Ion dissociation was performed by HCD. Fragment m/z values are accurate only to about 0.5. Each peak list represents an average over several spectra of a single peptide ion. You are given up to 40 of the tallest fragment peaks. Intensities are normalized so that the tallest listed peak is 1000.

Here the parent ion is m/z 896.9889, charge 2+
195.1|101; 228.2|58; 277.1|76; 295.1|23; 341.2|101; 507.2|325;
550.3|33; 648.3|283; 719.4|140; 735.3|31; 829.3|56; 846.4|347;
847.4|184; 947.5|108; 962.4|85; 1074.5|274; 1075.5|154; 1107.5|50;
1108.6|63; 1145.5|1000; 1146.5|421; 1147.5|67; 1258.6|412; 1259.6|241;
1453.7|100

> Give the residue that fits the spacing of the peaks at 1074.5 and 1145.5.
The two peaks differ by 71.0; this matches alanine (A), residue mass 71.0.

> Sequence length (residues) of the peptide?
Length: 16 residues.

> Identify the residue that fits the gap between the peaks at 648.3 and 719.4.
The match is alanine (A): gap 71.1, residue mass 71.0.

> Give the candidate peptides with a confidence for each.
VLQGHIALDQAVFPER
How sure: 99%

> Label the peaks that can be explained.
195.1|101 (b2-H2O); 228.2|58 (?); 277.1|76 (?); 295.1|23 (?); 341.2|101 (b3); 507.2|325 (a5);
550.3|33 (?); 648.3|283 (b6); 719.4|140 (b7); 735.3|31 (?); 829.3|56 (y7-NH3); 846.4|347 (y7);
847.4|184 (?); 947.5|108 (b9); 962.4|85 (?); 1074.5|274 (y9); 1075.5|154 (?); 1107.5|50 (?);
1108.6|63 (?); 1145.5|1000 (y10); 1146.5|421 (?); 1147.5|67 (?); 1258.6|412 (y11); 1259.6|241 (y11 isotope);
1453.7|100 (?)

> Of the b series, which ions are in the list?
b3, b6, b7 and b9.